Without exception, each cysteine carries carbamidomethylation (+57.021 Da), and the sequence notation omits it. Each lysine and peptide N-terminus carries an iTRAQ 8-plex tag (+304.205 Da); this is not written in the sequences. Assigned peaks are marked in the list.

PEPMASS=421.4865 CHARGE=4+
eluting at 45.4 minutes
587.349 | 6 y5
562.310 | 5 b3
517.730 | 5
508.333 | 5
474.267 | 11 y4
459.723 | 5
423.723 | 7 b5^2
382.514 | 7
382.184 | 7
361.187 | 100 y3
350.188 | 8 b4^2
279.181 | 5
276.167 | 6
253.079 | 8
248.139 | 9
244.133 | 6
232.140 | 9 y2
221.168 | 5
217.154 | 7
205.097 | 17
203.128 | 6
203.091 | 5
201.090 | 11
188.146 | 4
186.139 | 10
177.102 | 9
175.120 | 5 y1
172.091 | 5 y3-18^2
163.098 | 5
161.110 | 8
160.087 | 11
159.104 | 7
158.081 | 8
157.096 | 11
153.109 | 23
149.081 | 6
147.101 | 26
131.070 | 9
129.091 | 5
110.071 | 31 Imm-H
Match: AGEHFLHLLEGR, almost certain
Modifications: only the fixed ones
Monoisotopic mass: 1681.9207 Da
Mass error: -2.3 ppm
Bonds covered: 8 of 11
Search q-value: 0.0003
From protein: Putative caprin-1-like isoform X2 (C7M84_000474, A0A423TWD5)
Protein positions: 179-190
Species: Penaeus vannamei
Measured neutral mass: 1681.917 Da

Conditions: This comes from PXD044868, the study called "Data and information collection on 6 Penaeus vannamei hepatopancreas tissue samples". The sample originates from Penaeus vannamei. Sample details: material: hepatopancreas; treatment: white spot syndrome virus infection; time: 12 h post infection. The sample was digested using trypsin. Mass spectrometer: Q Exactive HF.